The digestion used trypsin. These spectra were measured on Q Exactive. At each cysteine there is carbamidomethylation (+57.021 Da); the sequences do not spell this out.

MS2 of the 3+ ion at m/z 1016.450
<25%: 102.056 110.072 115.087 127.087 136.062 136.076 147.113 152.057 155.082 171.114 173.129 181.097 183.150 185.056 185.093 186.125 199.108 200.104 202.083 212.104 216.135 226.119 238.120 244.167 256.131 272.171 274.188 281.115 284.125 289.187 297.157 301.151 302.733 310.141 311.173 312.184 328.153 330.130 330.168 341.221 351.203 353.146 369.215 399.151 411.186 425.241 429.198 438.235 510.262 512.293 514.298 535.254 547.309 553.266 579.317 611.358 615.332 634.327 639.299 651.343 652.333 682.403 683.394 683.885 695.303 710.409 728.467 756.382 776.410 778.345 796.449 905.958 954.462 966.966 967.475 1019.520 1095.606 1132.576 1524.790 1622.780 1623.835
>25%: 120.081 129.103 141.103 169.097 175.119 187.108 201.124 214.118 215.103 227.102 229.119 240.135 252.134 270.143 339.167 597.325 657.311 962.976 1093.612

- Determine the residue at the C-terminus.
  That is arginine (R).

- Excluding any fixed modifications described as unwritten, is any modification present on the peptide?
  Yes, it carries phosphorylation on S6.

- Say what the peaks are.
  175.12 y1+ +R; 274.19 y2+ +V; 512.29 y4+ +HT; 682.40 y6+ +GL; 796.45 y7+ +N; 1093.61 y10+ +PTV; 547.31 y10++; 611.36 y11++ +K; 776.41 y15++; 905.96 y18++ +GSD; 962.98 y19++ +N; 1019.52 y20++ +L; 1132.58 y22++ +PE; 215.10 b2+ +DV; 330.13 b3+ +D; 954.46 y19-NH3++; 187.11 a2+; 284.13 internal GPE; 102.06 immonium E; 110.07 immonium H

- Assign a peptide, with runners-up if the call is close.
  DVDDDS(+79.97)GPELNGSDADGSKPTVNGLHTVR (99%)

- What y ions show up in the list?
  y1, y2, y4, y6, y7, y10, y11, y15, y18, y19, y20 and y22.